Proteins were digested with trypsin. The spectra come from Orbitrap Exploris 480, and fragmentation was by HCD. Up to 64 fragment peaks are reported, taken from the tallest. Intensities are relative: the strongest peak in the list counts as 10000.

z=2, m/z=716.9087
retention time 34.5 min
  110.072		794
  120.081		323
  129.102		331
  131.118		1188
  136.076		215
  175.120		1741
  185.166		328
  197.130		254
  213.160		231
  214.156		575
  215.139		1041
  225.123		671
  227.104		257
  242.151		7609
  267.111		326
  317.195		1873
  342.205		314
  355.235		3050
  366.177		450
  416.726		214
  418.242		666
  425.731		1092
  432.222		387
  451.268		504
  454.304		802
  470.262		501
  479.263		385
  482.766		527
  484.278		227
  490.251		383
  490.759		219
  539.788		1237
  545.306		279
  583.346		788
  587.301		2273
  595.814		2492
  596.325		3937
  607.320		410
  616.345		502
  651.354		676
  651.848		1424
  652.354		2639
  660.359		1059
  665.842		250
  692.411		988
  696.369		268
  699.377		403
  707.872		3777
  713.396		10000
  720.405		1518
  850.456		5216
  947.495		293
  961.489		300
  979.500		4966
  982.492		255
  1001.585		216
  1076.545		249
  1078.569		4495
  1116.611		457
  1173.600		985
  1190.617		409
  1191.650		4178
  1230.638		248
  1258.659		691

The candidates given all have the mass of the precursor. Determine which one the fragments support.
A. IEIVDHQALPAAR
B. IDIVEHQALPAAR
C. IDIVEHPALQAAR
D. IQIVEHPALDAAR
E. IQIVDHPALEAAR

Selected: D, IQIVEHPALDAAR. Matching the b and y ions to the spectrum gives 5 for A, 6 for B, 6 for C, 22 for D and 14 for E.

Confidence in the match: 0.90
Annotation: imm H = 110.072, y1 = 175.120, internal IV-CO = 185.166, internal IV = 213.160, a2 = 214.156, b2-NH3 = 225.123, b2 = 242.151, internal EH = 267.111, y3 = 317.195, internal IVE = 342.205, b3 = 355.235, internal VEH = 366.177, y8-H2O²⁺ = 416.726, y8²⁺ = 425.731, y4 = 432.222, b4 = 454.304, internal QIVE = 470.262, internal IVEH = 479.263, y9²⁺ = 490.251, y10²⁺ = 539.788, y5 = 545.306, b5 = 583.346, y11²⁺ = 596.325, y6 = 616.345, y12-H2O²⁺ = 651.354, y12-NH3²⁺ = 651.848, y12²⁺ = 660.359, a6 = 692.411, y7-NH3 = 696.369, y7 = 713.396, b6 = 720.405, y8 = 850.456, y9-H2O = 961.489, y9 = 979.500, b9 = 1001.585, y10 = 1078.569, b10 = 1116.611, y11 = 1191.650